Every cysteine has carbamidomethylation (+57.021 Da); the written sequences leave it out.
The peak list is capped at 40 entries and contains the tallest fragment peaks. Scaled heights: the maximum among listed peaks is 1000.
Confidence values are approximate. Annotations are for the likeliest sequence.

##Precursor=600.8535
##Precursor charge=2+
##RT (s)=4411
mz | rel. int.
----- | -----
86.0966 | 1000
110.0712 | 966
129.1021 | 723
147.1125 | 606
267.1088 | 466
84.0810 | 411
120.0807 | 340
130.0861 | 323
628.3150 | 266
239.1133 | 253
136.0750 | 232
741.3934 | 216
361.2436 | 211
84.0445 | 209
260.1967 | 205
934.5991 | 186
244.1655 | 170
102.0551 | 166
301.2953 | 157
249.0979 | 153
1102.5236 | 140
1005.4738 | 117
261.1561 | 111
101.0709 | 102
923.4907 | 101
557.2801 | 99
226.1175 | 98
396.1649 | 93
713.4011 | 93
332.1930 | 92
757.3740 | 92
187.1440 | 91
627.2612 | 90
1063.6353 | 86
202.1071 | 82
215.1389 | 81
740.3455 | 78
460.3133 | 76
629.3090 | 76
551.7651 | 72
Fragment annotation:
y1: 147.1125
y2: 260.1967
y3: 361.2436
y4: 460.3133
y8: 934.5991
y9: 1063.6353
b2: 267.1088
b5: 628.3150
b6: 741.3934
y1-H2O: 129.1021
y1-NH3: 130.0861
b2-H2O: 249.0979
b3-H2O: 396.1649
b8-H2O: 923.4907
a2: 239.1133
a6: 713.4011
int TI-CO: 187.1440
int TI: 215.1389
imm E-H2O: 84.0445
imm K-NH3: 84.0810
imm L/I: 86.0966
imm E: 102.0551
imm H: 110.0712
imm F: 120.0807
Plausible peptides:
  HEFTILVTLK (99%)
Mods: none
Molecular formula: C57H93N13O15
Explained intensity: 80%
Cleavages seen: 7 of 9
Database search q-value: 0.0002
Stretches of unproven order: F3-I5

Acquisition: The sample derives from Homo sapiens. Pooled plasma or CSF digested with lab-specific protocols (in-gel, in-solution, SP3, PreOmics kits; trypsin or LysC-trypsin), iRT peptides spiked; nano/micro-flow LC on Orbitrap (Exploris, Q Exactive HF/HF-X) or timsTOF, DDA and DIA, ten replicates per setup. Digestion: trypsin. Precursors were fragmented using HCD.